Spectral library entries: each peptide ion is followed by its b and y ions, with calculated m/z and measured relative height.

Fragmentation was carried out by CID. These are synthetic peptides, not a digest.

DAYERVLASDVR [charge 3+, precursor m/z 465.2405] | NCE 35
```
175.119 / 9 = y1
187.071 / 135 = b2
195.111 / 1 = y3++
238.627 / 16 = y4++
274.145 / 269 = y5++
274.187 / 269 = y2
318.143 / 11 = b5++
330.687 / 98 = y6++
350.135 / 55 = b3
367.677 / 146 = b6++
380.222 / 7 = y7++
389.214 / 57 = y3
424.219 / 313 = b7++
458.272 / 25 = y8++
476.246 / 260 = y4
479.177 / 9 = b4
503.254 / 56 = b9++
522.793 / 427 = y9++
547.283 / 577 = y5
560.767 / 57 = b10++
604.325 / 1000 = y10++
610.301 / 6 = b11++
635.278 / 34 = b5
639.844 / 5 = y11++
660.367 / 70 = y6
734.347 / 181 = b6
759.436 / 4 = y7
847.431 / 46 = b7
918.468 / 9 = b8
1005.500 / 1 = b9
1120.527 / 1 = b10
```

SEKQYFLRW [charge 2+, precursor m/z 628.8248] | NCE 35
```
205.097 / 40 = y1
217.082 / 36 = b2
237.121 / 1 = b4++
311.179 / 7 = y4++
345.177 / 73 = b3
361.198 / 196 = y2
392.187 / 1 = b6++
448.729 / 16 = b7++
473.235 / 273 = b4
474.282 / 212 = y3
520.787 / 1000 = y7++
526.780 / 853 = b8++
585.309 / 49 = y8++
621.351 / 335 = y4
636.299 / 27 = b5
783.367 / 58 = b6
784.414 / 885 = y5
896.451 / 104 = b7
912.473 / 875 = y6
1040.568 / 87 = y7
1052.552 / 38 = b8
1169.610 / 1 = y8
```

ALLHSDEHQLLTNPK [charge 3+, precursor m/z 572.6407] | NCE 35
```
185.128 / 68 = b2
218.139 / 2 = b4++
230.132 / 6 = y4++
244.166 / 160 = y2
286.674 / 20 = y5++
298.213 / 40 = b3
343.216 / 13 = y6++
358.208 / 93 = y3
407.245 / 114 = y7++
435.271 / 161 = b4
452.220 / 230 = b8++
459.256 / 339 = y4
475.775 / 151 = y8++
516.249 / 877 = b9++
522.303 / 35 = b5
540.296 / 944 = y9++
572.340 / 8 = y5
597.809 / 46 = y10++
629.333 / 127 = b11++
637.330 / 754 = b6
641.325 / 586 = y11++
679.857 / 51 = b12++
685.424 / 646 = y6
709.855 / 1000 = y12++
736.878 / 101 = b13++
766.373 / 696 = b7
766.397 / 696 = y13++
785.405 / 40 = b14++
813.483 / 263 = y7
822.939 / 9 = y14++
903.432 / 192 = b8
950.542 / 17 = y8
1031.490 / 30 = b9
1079.584 / 11 = y9
1144.575 / 10 = b10
1194.611 / 12 = y10
1257.659 / 2 = b11
1281.643 / 21 = y11
1358.706 / 2 = b12
```

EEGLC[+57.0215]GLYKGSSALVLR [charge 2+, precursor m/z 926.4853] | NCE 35
```
259.092 / 2 = b2
288.203 / 25 = y2
316.114 / 15 = b3
387.271 / 47 = y3
429.198 / 17 = b4
465.790 / 20 = y9++
500.355 / 60 = y4
525.750 / 8 = b9++
547.322 / 17 = y10++
554.261 / 10 = b10++
571.393 / 86 = y5
589.229 / 17 = b5
603.864 / 9 = y11++
632.375 / 64 = y12++
641.293 / 11 = b12++
646.250 / 29 = b6
658.425 / 104 = y6
676.811 / 7 = b13++
712.390 / 328 = y13++
733.353 / 9 = b14++
745.457 / 130 = y7
759.334 / 48 = b7
768.932 / 93 = y14++
797.443 / 807 = y15++
802.478 / 1000 = y8
839.429 / 7 = b16++
861.964 / 314 = y16++
930.573 / 284 = y9
1050.492 / 32 = b9
1093.636 / 755 = y10
1107.514 / 26 = b10
1194.546 / 20 = b11
1206.720 / 96 = y11
1263.742 / 344 = y12
1281.578 / 9 = b12
1352.615 / 15 = b13
1423.773 / 160 = y13
1465.699 / 28 = b14
1536.857 / 6 = y14
1564.768 / 33 = b15
1593.878 / 12 = y15
1677.852 / 40 = b16
1722.921 / 1 = y16
```

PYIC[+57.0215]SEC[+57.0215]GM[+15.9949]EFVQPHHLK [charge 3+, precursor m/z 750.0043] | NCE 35
```
260.197 / 31 = y2
261.123 / 152 = b2
316.187 / 61 = y5++
374.207 / 109 = b3
380.217 / 13 = y6++
397.256 / 68 = y3
429.751 / 32 = y7++
503.285 / 59 = y8++
534.238 / 122 = b4
534.315 / 122 = y4
567.806 / 34 = y9++
621.270 / 54 = b5
631.367 / 391 = y5
641.324 / 51 = y10++
669.835 / 28 = y11++
759.426 / 32 = y6
857.887 / 146 = y14++
858.494 / 233 = y7
910.343 / 58 = b7
926.379 / 53 = b15++
937.903 / 660 = y15++
967.365 / 33 = b8
994.445 / 1000 = y16++
994.908 / 1000 = b16++
1005.563 / 99 = y8
1051.450 / 151 = b17++
1075.976 / 170 = y17++
1114.400 / 23 = b9
1134.605 / 32 = y9
1243.443 / 131 = b10
1281.641 / 11 = y10
1338.662 / 2 = y11
1390.511 / 34 = b11
1489.580 / 15 = b12
1498.693 / 8 = y12
1617.638 / 8 = b13
```

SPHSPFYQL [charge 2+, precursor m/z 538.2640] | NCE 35
```
185.092 / 3 = b2
260.160 / 105 = y2
322.151 / 14 = b3
327.156 / 2 = b6++
408.687 / 138 = b7++
409.183 / 138 = b4
423.224 / 79 = y3
446.222 / 8 = y7++
472.717 / 1000 = b8++
494.748 / 3 = y8++
506.236 / 7 = b5
570.292 / 5 = y4
653.304 / 156 = b6
667.345 / 43 = y5
754.377 / 16 = y6
816.367 / 279 = b7
891.436 / 6 = y7
944.426 / 113 = b8
988.489 / 1 = y8
```

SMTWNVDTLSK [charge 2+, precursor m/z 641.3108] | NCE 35
```
219.080 / 105 = b2
234.145 / 77 = y2
320.127 / 153 = b3
347.229 / 45 = y3
448.277 / 149 = y4
481.751 / 26 = y8++
506.207 / 53 = b4
532.275 / 1000 = y9++
563.304 / 636 = y5
597.795 / 51 = y10++
620.250 / 66 = b5
662.372 / 284 = y6
719.318 / 145 = b6
776.415 / 861 = y7
834.345 / 73 = b7
935.393 / 34 = b8
962.494 / 618 = y8
1048.477 / 69 = b9
1063.542 / 910 = y9
1135.509 / 52 = b10
1194.582 / 1 = y10
```

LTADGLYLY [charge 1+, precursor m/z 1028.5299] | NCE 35
```
286.176 / 1 = b3
295.165 / 4 = y2
401.203 / 45 = b4
458.225 / 101 = b5
458.229 / 101 = y3
571.309 / 223 = b6
571.313 / 223 = y4
628.334 / 35 = y5
734.372 / 677 = b7
743.361 / 55 = y6
814.398 / 130 = y7
847.456 / 1000 = b8
915.446 / 15 = y8
```

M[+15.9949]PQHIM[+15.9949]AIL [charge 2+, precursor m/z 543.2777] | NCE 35
```
245.095 / 25 = b2
245.186 / 25 = y2
312.152 / 1 = b5++
316.223 / 12 = y3
357.204 / 1 = y6++
373.154 / 4 = b3
385.670 / 31 = b6++
421.188 / 337 = b7++
421.234 / 337 = y7++
469.760 / 4 = y8++
477.730 / 1000 = b8++
510.213 / 6 = b4
576.343 / 3 = y5
623.297 / 31 = b5
713.401 / 5 = y6
770.332 / 61 = b6
841.370 / 117 = b7
841.460 / 117 = y7
938.513 / 2 = y8
954.454 / 30 = b8
```

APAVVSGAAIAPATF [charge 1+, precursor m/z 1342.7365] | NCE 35
```
435.224 / 18 = y4
438.271 / 20 = b5
506.261 / 21 = y5
525.303 / 21 = b6
582.325 / 44 = b7
619.345 / 3 = y6
653.362 / 177 = b8
690.382 / 6 = y7
724.399 / 271 = b9
761.419 / 4 = y8
818.441 / 12 = y9
837.483 / 704 = b10
905.473 / 23 = y10
908.520 / 1000 = b11
1004.541 / 9 = y11
1005.573 / 25 = b12
1076.610 / 70 = b13
1103.609 / 5 = y12
1174.647 / 4 = y13
1177.658 / 196 = b14
1271.699 / 1 = y14
```

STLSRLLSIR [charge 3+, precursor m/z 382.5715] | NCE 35
```
175.119 / 3 = y1
189.087 / 97 = b2
244.663 / 4 = y4++
273.156 / 4 = b5++
288.203 / 4 = y2
301.205 / 3 = y5++
302.171 / 5 = b3
329.698 / 21 = b6++
375.235 / 59 = y3
379.256 / 1 = y6++
389.203 / 1 = b4
422.772 / 207 = y7++
429.756 / 2 = b8++
479.314 / 1000 = y8++
486.298 / 1 = b9++
488.319 / 23 = y4
529.838 / 29 = y9++
545.304 / 10 = b5
601.403 / 5 = y5
658.388 / 10 = b6
771.472 / 1 = b7
858.504 / 1 = b8
```

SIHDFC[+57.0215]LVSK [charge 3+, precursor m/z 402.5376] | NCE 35
```
117.576 / 1 = y2++
147.113 / 47 = y1
167.110 / 24 = y3++
169.595 / 1 = b3++
201.123 / 18 = b2
223.652 / 77 = y4++
227.108 / 17 = b4++
234.145 / 209 = y2
300.642 / 87 = b5++
303.668 / 90 = y5++
333.213 / 1000 = y3
338.182 / 18 = b3
377.202 / 307 = y6++
380.658 / 491 = b6++
437.200 / 254 = b7++
446.297 / 972 = y4
453.209 / 136 = b4
486.734 / 116 = b8++
503.245 / 195 = y8++
530.250 / 36 = b9++
559.787 / 45 = y9++
600.278 / 81 = b5
606.328 / 103 = y5
753.396 / 9 = y6
760.308 / 228 = b6
868.423 / 2 = y7
873.392 / 74 = b7
972.461 / 1 = b8
```

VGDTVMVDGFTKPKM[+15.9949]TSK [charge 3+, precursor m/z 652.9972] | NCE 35
```
234.145 / 10 = y2
272.124 / 74 = b3
335.193 / 9 = y3
354.191 / 16 = y6++
373.172 / 58 = b4
418.239 / 29 = y7++
472.240 / 103 = b5
482.228 / 25 = y4
542.297 / 47 = y9++
570.808 / 156 = y10++
603.281 / 112 = b6
610.323 / 84 = y5
625.808 / 166 = b12++
628.321 / 201 = y11++
674.334 / 26 = b13++
677.855 / 231 = y12++
702.349 / 89 = b7
707.376 / 75 = y6
738.382 / 23 = b14++
743.376 / 1000 = y13++
792.910 / 396 = y14++
811.899 / 31 = b15++
817.376 / 43 = b8
835.471 / 39 = y7
843.434 / 233 = y15++
862.423 / 25 = b16++
874.398 / 19 = b9
900.947 / 361 = y16++
905.939 / 60 = b17++
929.458 / 443 = y17++
936.518 / 12 = y8
1021.466 / 3 = b10
1083.587 / 2 = y9
1122.514 / 6 = b11
1140.608 / 15 = y10
1475.756 / 1 = b14
1485.744 / 1 = y13
```